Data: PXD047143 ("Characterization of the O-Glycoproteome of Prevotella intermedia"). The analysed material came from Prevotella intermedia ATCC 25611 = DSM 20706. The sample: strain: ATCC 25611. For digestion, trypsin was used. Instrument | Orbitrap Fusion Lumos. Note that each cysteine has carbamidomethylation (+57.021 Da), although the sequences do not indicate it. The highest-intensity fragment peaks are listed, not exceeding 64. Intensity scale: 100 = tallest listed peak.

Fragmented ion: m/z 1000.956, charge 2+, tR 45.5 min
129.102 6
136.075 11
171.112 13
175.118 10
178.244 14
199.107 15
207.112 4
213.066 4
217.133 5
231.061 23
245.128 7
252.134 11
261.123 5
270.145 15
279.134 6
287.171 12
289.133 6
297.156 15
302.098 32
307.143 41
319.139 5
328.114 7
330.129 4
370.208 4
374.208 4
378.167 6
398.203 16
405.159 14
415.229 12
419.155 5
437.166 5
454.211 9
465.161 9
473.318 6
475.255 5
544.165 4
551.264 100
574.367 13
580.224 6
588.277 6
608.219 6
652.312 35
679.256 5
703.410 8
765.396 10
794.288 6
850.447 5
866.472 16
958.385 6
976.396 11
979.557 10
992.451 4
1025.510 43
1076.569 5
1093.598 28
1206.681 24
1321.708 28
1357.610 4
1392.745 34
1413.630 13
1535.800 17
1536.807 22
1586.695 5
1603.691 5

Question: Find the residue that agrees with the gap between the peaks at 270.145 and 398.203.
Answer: They sit 128.058 apart, and that matches glutamine (Q) (residue mass 128.059).

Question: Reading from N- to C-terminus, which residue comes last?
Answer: That is lysine (K).

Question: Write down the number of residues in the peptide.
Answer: The peptide has 17 residues.

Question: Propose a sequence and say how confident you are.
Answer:
1) TPAQW(+3.99)GTDDPYLTPFCK - 90%

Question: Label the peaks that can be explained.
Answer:
y1-H2O: 129.102
imm Y: 136.075
a2: 171.112
b2: 199.107
internal PF-CO: 217.133
internal DD: 231.061
internal PF: 245.128
b3-H2O: 252.134
internal PY: 261.123
b3: 270.145
y2-H2O: 289.133
internal PAQ: 297.156
y2: 307.143
internal QW(+3.99): 319.139
internal DDP: 328.114
a4: 370.208
internal PYL: 374.208
b4: 398.203
internal PFC: 405.159
y3: 454.211
internal PYLT: 475.255
y4: 551.264
b5: 588.277
y5: 652.312
y6: 765.396
b9-H2O: 958.385
b9: 976.396
p-NH3 2+: 992.451
y8: 1025.510
y12: 1413.630
y13-NH3: 1586.695

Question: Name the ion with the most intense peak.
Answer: For m/z 551.264, the assignment is y4: the last 4 residues (PFCK), charge 1+.

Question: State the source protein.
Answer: Hemin-binding protein (CTM58_03705, A0A2M8TTK8), residues 498 to 514; the same sequence is also encoded elsewhere (other genes: 13).

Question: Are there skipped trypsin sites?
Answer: No, none.

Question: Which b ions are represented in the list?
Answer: b2, b3, b4, b5 and b9.